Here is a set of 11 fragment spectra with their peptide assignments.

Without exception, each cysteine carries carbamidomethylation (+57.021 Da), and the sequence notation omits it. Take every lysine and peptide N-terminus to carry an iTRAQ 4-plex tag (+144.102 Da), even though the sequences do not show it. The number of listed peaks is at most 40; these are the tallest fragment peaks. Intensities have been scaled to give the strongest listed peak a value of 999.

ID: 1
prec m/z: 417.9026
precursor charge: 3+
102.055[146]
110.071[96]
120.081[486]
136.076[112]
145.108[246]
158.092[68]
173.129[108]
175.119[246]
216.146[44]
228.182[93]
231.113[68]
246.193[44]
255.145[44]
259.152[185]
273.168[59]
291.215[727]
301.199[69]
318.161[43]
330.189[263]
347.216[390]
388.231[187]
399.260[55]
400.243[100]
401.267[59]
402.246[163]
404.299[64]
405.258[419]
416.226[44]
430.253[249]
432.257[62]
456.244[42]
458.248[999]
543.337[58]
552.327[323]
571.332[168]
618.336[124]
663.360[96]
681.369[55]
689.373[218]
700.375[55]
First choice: NAQIEFNK (high, 99%)
Molecular formula: C50[13C]6H90N14[15N]2O16
Residues the ladder does not order: none
Annotated peaks:
immonium E 102.055
immonium F 120.081
whole tag 145.108
b(1) 259.152
y(1) 291.215
b(2) 330.189
y(2)-17 388.231
y(2) 405.258
a(3) 430.253
b(3) 458.248
a(4) 543.337
y(3) 552.327
b(4) 571.332
y(4)-18 663.360
y(4) 681.369
b(5) 700.375

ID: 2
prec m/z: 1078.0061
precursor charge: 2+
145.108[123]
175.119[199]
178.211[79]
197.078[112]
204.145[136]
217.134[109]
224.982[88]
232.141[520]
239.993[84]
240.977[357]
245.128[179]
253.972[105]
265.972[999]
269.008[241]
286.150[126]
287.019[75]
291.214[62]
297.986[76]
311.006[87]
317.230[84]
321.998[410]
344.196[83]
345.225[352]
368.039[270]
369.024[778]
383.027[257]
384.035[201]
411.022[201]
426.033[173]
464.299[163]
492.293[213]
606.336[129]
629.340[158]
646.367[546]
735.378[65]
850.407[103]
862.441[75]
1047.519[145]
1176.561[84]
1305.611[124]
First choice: SLFNEDEEGQSEPFVQR (high, 99%)
Molecular formula: C90[13C]3H139N24[15N]O34
Residues the ladder does not order: G9-Q10, S11-E12, P13-Q16
Annotated peaks:
whole tag 145.108
y(1) 175.119
a(1) 204.145
b(1) 232.141
y(2)-17 286.150
a(2) 317.230
int. PFV 344.196
b(2) 345.225
a(3) 464.299
b(3) 492.293
b(4) 606.336
y(5)-17 629.340
y(5) 646.367
b(5) 735.378
b(6) 850.407
y(7) 862.441
y(9) 1047.519
y(10) 1176.561
y(11) 1305.611

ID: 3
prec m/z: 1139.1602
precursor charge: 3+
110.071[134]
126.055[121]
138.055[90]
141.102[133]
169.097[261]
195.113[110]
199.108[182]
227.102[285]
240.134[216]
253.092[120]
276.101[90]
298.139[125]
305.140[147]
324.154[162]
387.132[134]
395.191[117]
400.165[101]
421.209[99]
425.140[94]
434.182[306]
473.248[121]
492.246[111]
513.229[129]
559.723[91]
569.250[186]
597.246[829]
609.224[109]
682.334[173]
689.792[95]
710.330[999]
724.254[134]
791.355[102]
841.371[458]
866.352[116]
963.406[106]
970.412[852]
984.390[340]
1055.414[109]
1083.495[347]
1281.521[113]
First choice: CEYLMELMTPAACPEPPPEAPSDGDHDEL (fairly high, 90%)
Molecular formula: C142[13C]3H219N34[15N]O52S4
Residues the ladder does not order: M8-P16, P18-A20, P21-D25, H26-L29
Annotated peaks:
immonium H 110.071
int. PA-28 141.102
int. PA 169.097
int. PP 195.113
int. TP 199.108
int. PE 227.102
int. PAA 240.134
int. DH 253.092
int. PEA 298.139
b(1) 305.140
int. PEP 324.154
int. CPE 387.132
int. PPEA 395.191
int. PAAC 400.165
int. PEPP 421.209
int. DGDH 425.140
b(2) 434.182
int. PPPEA 492.246
y(4) 513.229
a(3) 569.250
b(3) 597.246
int. PSDGDH 609.224
a(4) 682.334
y(13)^2 689.792
b(4) 710.330
b(5) 841.371
b(6) 970.412
y(9) 984.390
b(7) 1083.495
y(12) 1281.521

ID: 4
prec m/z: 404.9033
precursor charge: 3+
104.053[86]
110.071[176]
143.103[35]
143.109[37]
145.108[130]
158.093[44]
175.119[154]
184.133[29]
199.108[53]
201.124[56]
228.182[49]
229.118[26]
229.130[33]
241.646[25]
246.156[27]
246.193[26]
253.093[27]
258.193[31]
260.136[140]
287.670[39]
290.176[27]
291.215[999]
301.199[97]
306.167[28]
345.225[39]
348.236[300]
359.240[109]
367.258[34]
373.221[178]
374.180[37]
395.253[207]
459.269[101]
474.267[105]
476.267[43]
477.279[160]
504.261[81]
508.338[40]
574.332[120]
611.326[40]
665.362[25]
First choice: LHLMPEGK (high, 99%)
Molecular formula: C49[13C]6H93N13[15N]2O13S
Residues the ladder does not order: none
Annotated peaks:
immonium M 104.053
immonium H 110.071
whole tag 145.108
b(1) 258.193
y(4)^2 287.670
y(1) 291.215
y(2) 348.236
a(2) 367.258
b(2) 395.253
y(3)-18 459.269
y(3) 477.279
b(3) 508.338
y(4) 574.332

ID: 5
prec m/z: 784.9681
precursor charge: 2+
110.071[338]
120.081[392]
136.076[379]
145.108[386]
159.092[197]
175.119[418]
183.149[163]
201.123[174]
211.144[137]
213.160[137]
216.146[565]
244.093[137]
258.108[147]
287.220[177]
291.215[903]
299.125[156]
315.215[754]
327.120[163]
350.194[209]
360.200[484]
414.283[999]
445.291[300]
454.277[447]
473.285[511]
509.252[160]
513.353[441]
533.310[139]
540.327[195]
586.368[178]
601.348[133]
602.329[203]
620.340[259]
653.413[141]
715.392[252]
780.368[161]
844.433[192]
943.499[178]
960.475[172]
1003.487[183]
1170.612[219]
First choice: AVVVLVENFYK (high, 99%)
Molecular formula: C70[13C]6H121N15[15N]2O18
Residues the ladder does not order: none
Annotated peaks:
immonium F 120.081
immonium Y 136.076
whole tag 145.108
int. VL 213.160
b(1) 216.146
int. EN 244.093
a(2) 287.220
y(1) 291.215
b(2) 315.215
b(3) 414.283
y(2) 454.277
b(4) 513.353
y(3) 601.348
y(4) 715.392
y(5) 844.433
y(6) 943.499

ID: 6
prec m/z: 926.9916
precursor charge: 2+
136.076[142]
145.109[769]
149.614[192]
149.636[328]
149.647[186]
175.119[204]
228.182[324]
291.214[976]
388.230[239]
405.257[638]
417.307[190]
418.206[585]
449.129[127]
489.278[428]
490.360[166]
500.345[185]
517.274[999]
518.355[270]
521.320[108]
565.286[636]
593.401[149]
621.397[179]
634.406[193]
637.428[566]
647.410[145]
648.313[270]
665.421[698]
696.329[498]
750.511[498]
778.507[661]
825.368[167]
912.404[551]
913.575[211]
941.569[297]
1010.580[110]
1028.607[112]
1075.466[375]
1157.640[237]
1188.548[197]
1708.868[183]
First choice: KTFLYSEMCNK (fairly high, 90%)
Molecular formula: C74[13C]9H133N18[15N]3O22S2
Residues the ladder does not order: none
Annotated peaks:
immonium Y 136.076
whole tag 145.109
y(1) 291.214
y(2)-17 388.230
y(2) 405.257
b(1) 417.307
a(2) 490.360
b(2)-18 500.345
b(2) 518.355
y(3) 565.286
a(3) 637.428
b(3)-18 647.410
b(3) 665.421
y(4) 696.329
a(4) 750.511
b(4) 778.507
y(5) 825.368
y(6) 912.404
a(5) 913.575
b(5) 941.569
b(6)-18 1010.580
b(6) 1028.607
y(7) 1075.466
b(7) 1157.640
y(8) 1188.548

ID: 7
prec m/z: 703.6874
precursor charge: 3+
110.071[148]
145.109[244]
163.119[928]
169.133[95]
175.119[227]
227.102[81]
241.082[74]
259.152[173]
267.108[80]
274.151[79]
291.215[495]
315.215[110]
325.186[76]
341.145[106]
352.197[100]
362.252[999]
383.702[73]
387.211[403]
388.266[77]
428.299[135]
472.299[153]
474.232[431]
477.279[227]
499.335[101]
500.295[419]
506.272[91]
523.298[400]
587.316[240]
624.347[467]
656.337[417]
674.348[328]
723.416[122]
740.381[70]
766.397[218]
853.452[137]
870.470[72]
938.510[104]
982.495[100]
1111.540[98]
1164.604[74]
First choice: EAEISPVQEETQTPGPPR (high, 99%)
Molecular formula: C87[13C]3H145N24[15N]O33
Residues the ladder does not order: A2-E3, P6-V7, T11-Q12, P14-P17
Annotated peaks:
whole tag 145.109
y(1) 175.119
b(1) 274.151
int. PVQ 325.186
y(3)-17 352.197
b(3) 474.232
y(5)-17 506.272
y(5) 523.298
b(4) 587.316
y(6) 624.347
b(5)-18 656.337
b(5) 674.348
y(8) 853.452
b(7) 870.470
y(9) 982.495
y(10) 1111.540

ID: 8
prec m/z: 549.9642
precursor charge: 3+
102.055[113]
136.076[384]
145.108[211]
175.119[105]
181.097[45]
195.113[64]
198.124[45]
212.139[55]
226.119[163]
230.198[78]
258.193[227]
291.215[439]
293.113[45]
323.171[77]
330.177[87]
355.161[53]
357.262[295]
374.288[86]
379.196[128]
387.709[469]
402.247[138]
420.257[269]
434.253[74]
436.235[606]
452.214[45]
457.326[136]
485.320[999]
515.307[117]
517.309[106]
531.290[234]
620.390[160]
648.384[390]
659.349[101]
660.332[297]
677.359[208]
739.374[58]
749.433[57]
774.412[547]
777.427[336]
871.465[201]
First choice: LVQYEPPQEEK (high, 99%)
Molecular formula: C69[13C]6H118N16[15N]2O23
Residues the ladder does not order: Q8-E9
Annotated peaks:
immonium E 102.055
immonium Y 136.076
whole tag 145.108
int. PP 195.113
int. PQ-28 198.124
int. PQ 226.119
a(1) 230.198
b(1) 258.193
y(1) 291.215
int. YE 293.113
int. PPQ 323.171
y(4)-18^2 330.177
int. PQE 355.161
b(2) 357.262
y(5)-17^2 379.196
y(5)^2 387.709
y(2)-18 402.247
y(2) 420.257
y(6)^2 436.235
int. EPPQ 452.214
a(3) 457.326
b(3) 485.320
y(3)-18 531.290
a(4) 620.390
b(4) 648.384
y(4)-18 659.349
y(4)-17 660.332
y(4) 677.359
a(5) 749.433
y(5) 774.412
b(5) 777.427
y(6) 871.465

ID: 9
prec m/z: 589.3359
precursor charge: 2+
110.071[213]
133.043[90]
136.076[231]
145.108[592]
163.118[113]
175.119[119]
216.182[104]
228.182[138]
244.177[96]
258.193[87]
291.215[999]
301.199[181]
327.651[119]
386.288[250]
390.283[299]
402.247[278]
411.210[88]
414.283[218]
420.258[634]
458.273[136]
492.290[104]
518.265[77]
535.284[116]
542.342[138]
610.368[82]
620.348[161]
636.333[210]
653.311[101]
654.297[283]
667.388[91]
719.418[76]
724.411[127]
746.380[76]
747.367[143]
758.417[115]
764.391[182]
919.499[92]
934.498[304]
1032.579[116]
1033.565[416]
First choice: VGIQTDEK (high, 99%)
Molecular formula: C45[13C]6H88N12[15N]2O17
Residues the ladder does not order: none
Annotated peaks:
whole tag 145.108
a(1) 216.182
b(1) 244.177
y(1) 291.215
b(2) 301.199
a(3) 386.288
y(2)-18 402.247
b(3) 414.283
y(2) 420.258
y(3) 535.284
b(4) 542.342
y(4) 636.333
y(5)-18 746.380
y(5)-17 747.367
b(6) 758.417
y(5) 764.391
y(7) 934.498

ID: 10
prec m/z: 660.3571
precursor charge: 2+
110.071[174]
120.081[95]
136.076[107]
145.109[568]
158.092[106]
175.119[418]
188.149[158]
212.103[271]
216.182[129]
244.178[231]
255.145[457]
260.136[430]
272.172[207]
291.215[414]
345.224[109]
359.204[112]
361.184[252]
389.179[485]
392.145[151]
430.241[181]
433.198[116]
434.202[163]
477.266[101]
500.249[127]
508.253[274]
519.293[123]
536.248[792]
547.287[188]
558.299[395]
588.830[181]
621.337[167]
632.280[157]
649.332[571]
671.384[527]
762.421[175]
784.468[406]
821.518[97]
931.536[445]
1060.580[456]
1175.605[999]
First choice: DEFLIQASPR (high, 99%)
Molecular formula: C56[13C]3H94N15[15N]O18
Residues the ladder does not order: none
Annotated peaks:
immonium F 120.081
whole tag 145.109
y(1)-17 158.092
y(1) 175.119
y(2)-17 255.145
b(1) 260.136
y(2) 272.172
y(3) 359.204
a(2) 361.184
b(2) 389.179
y(4) 430.241
a(3) 508.253
b(3) 536.248
y(5) 558.299
a(4) 621.337
b(4) 649.332
y(6) 671.384
b(5) 762.421
y(7) 784.468
y(8) 931.536
y(9) 1060.580

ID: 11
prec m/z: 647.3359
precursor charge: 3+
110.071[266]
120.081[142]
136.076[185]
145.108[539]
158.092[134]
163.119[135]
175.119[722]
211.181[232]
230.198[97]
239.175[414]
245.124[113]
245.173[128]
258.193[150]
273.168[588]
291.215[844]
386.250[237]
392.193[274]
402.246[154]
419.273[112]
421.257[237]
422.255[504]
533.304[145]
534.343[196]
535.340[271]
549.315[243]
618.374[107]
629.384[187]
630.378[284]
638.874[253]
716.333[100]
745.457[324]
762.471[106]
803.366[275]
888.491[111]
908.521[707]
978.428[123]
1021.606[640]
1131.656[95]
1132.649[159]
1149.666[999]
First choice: AESSQSSVEENLLMK (fairly high, 90%)
Molecular formula: C75[13C]6H138N20[15N]2O30S
Residues the ladder does not order: A1-E10, N11-L12
Annotated peaks:
whole tag 145.108
y(1) 291.215
y(2) 422.255
y(3) 535.340
b(6)-18 716.333
y(5) 762.471
b(7)-18 803.366

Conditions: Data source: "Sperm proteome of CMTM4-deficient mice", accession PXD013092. The sample under study is from Mus musculus. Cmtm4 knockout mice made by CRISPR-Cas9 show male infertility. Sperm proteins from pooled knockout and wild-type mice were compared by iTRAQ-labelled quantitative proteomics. The sample: material: sperm; itraq mix: Cmtm4 knockout and wild type. Cleaved with trypsin. MS instrument: Q Exactive.